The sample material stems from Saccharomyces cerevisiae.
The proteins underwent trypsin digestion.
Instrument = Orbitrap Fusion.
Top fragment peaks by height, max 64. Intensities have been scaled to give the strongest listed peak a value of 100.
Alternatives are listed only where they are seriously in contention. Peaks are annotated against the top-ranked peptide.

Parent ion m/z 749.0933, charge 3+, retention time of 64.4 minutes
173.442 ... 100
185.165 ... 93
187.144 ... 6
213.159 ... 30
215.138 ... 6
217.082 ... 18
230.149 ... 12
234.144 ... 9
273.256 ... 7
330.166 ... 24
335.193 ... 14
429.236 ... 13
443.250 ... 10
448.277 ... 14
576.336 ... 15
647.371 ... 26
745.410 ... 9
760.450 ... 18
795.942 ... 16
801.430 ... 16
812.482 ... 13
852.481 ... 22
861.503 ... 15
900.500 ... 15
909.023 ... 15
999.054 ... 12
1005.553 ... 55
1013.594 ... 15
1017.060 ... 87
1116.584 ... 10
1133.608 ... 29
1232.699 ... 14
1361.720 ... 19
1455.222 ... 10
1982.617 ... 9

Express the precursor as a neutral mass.
2244.258 Da, calculated as (m/z − 1.00728) × 3.

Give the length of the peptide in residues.
21 residues.

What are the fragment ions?
m/z 234.144: y2 +SK
m/z 335.193: y3 +T
m/z 448.277: y4 +L
m/z 576.336: y5 +Q
m/z 647.371: y6 +A
m/z 760.450: y7 +L
m/z 861.503: y8 +T
m/z 1005.553: y10 +GS
m/z 1133.608: y11 +Q
m/z 1232.699: y12 +V
m/z 1361.720: y13 +E
m/z 745.410: y14^2+ +K
m/z 795.942: y15^2+ +T
m/z 852.481: y16^2+ +L
m/z 909.023: y17^2+ +I
m/z 1017.060: y19^2+ +SE
m/z 213.159: b2 +VI
m/z 429.236: b4 +SE
m/z 1013.594: b9
m/z 1116.584: y11-NH3
m/z 900.500: y17-NH3^2+
m/z 185.165: a2
m/z 187.144: internal LT-CO
m/z 215.138: internal LT
m/z 217.082: internal SE
m/z 230.149: internal TK
m/z 330.166: internal ISE
m/z 443.250: internal ISEI

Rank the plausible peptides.
- VISEILTKEVQGSTLAQLTSK - 99%

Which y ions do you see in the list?
y2, y3, y4, y5, y6, y7, y8, y10, y11, y12, y13, y14, y15, y16, y17 and y19.